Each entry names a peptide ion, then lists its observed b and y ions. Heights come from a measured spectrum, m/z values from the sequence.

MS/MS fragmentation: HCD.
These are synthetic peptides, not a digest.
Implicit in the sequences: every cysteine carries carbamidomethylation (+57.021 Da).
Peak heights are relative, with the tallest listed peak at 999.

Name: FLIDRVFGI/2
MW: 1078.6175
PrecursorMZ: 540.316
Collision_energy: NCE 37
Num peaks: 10
132.102 69 y1
189.123 69 y2
261.160 128 b2
336.192 16 y3
591.361 171 y5
645.372 77 b5
706.388 448 y6
744.440 30 b6
819.472 999 y7
932.556 225 y8

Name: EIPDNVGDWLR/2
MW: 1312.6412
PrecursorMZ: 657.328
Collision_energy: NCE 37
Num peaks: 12
175.119 249 y1
243.134 59 b2
288.203 69 y2
455.214 8 b4
474.282 701 y3
536.265 139 y9 2+
589.309 92 y4
646.331 999 y5
745.399 301 y6
859.442 793 y7
974.469 775 y8
1071.522 828 y9

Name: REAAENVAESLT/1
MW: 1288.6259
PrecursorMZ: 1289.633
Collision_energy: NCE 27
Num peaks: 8
286.151 150 b2
357.188 74 b3
557.268 677 b5
671.311 96 b6
770.379 129 b7
970.459 999 b9
1057.491 125 b10
1170.575 583 b11

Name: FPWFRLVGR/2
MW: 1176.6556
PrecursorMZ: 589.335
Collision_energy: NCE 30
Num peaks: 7
175.119 962 y1
232.140 103 y2
245.128 421 b2
444.293 403 y4
467.275 557 y7 2+
515.801 999 y8 2+
1003.551 512 b8

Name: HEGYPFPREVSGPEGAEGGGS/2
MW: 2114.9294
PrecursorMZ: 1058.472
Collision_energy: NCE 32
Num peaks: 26
267.109 999 b2
277.114 47 y4
324.130 207 b3
406.157 96 y5
487.194 735 b4
534.215 40 y7
584.246 33 b5
678.820 40 b12 2+
731.315 212 b6
760.311 111 y9
791.868 163 b14 2+
815.379 85 y17 2+
817.332 116 y10
820.379 210 b15 2+
855.897 367 b16 2+
904.364 54 y11
920.418 462 b17 2+
948.929 126 b18 2+
977.440 195 b19 2+
1005.951 205 b20 2+
1212.580 86 b10
1299.612 33 b11
1356.633 119 b12
1385.629 165 y15
1629.750 286 y17
1849.835 50 y19

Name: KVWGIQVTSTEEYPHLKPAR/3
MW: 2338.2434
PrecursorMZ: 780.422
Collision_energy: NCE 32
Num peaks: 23
175.119 113 y1
343.209 514 y3
361.227 173 y6 2+
409.753 524 y7 2+
471.304 319 y4
491.285 125 y8 2+
670.852 85 y11 2+
721.447 128 y6
764.891 359 y13 2+
814.426 444 y14 2+
818.500 999 y7
878.439 509 b15 2+
878.455 509 y15 2+
934.997 128 y16 2+
963.508 438 y17 2+
981.563 300 y8
1056.547 573 y18 2+
1106.081 154 y19 2+
1110.605 178 y9
1229.652 94 b11
1340.696 117 y11
1358.695 177 b12
1427.728 154 y12

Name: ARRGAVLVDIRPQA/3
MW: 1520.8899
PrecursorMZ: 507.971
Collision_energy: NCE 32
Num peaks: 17
192.627 28 b3 2+
218.114 17 y2
221.138 12 b4 2+
306.190 46 b6 2+
315.166 109 y3
362.732 94 b7 2+
412.267 94 b8 2+
469.780 999 b9 2+
471.267 38 y4
526.322 46 b10 2+
584.352 524 y5
604.373 53 b11 2+
611.374 21 b6
647.883 23 y12 2+
699.378 264 y6
798.447 161 y7
911.531 45 y8